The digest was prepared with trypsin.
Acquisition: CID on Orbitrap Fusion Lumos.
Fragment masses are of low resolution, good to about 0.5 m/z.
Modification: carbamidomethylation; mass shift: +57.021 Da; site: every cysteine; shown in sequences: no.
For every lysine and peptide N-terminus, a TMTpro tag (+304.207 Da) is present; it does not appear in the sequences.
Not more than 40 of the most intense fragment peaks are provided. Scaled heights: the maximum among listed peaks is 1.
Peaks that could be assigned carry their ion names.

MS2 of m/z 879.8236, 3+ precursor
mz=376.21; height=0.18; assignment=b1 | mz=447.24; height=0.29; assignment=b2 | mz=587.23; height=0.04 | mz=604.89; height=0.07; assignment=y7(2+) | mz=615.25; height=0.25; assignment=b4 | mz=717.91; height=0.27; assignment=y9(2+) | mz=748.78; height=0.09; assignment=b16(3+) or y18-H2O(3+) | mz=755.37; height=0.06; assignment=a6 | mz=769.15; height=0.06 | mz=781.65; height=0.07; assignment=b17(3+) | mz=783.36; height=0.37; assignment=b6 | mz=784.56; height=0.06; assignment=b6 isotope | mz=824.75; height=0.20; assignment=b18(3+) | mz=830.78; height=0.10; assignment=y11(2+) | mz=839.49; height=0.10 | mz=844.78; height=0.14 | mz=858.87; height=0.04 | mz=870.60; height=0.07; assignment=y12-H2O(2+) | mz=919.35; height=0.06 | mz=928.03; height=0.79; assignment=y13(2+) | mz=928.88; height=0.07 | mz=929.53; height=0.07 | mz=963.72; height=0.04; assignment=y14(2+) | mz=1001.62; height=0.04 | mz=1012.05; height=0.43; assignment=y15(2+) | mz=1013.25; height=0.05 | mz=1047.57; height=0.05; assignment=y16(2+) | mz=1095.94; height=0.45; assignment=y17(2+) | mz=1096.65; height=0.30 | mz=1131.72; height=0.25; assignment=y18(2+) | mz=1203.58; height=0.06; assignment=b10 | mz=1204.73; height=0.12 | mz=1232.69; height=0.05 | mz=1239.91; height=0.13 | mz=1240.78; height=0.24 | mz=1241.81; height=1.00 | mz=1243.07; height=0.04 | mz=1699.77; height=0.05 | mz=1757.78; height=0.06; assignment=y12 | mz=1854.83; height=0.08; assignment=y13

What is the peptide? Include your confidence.
AAPAPAPPPEPERPKEVEF (almost certain)